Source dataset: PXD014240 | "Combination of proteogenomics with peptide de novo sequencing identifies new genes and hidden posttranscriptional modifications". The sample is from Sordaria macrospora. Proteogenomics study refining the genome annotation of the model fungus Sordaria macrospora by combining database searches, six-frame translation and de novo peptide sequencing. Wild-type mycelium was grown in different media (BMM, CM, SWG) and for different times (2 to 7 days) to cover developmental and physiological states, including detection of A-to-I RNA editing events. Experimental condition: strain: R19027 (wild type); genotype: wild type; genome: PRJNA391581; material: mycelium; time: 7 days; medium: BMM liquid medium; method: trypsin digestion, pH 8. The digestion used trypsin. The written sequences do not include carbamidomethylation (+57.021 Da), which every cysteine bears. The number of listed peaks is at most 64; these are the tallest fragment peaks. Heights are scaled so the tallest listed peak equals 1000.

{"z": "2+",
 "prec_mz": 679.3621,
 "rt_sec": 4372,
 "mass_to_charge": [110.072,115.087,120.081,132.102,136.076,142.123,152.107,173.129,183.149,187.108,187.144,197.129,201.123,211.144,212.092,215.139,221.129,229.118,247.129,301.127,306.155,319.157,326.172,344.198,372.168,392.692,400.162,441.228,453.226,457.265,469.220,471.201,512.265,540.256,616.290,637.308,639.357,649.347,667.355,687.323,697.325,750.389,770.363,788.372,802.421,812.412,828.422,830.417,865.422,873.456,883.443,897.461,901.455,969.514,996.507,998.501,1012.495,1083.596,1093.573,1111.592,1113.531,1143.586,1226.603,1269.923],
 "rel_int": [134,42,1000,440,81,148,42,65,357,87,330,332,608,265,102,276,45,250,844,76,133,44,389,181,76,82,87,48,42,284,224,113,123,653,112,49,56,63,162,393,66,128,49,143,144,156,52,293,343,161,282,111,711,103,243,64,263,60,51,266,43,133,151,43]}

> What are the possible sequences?
LTFPAHYAPIDI [0.99]

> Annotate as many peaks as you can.
110.072: Imm-H
120.081: Imm-F
132.102: y1
136.076: Imm-Y
183.149: internal PI-28
187.144: a2
197.129: b2-18
211.144: internal PI
215.139: b2
229.118: y2-18
247.129: y2
301.127: internal HY
306.155: internal PAH
326.172: internal PID
344.198: b3-18
372.168: internal AHY
441.228: y8-18^2+
453.226: internal FPAH
457.265: y4
469.220: internal PAHY
540.256: internal PAHYA
637.308: internal PAHYAP
639.357: a6
649.347: b6-18
667.355: b6
802.421: a7
812.412: b7-18
828.422: y7
830.417: b7
873.456: a8
883.443: b8-18
901.455: b8
996.507: y9
998.501: b9
1083.596: a10
1093.573: b10-18
1111.592: b10
1143.586: y10
1226.603: b11

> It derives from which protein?
Pyrroloquinoline quinone-dependent pyranose dehydrogenase beta-propeller domain-containing protein (SMACR_09305, A0A8S8ZWW0), residues 329 to 340.

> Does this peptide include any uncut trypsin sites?
It has none.

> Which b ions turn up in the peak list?
b2, b6, b7, b8, b9, b10 and b11.

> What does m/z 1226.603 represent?
mz=1226.603; ion=b11; description=the first 11 residues (LTFPAHYAPID), charge 1+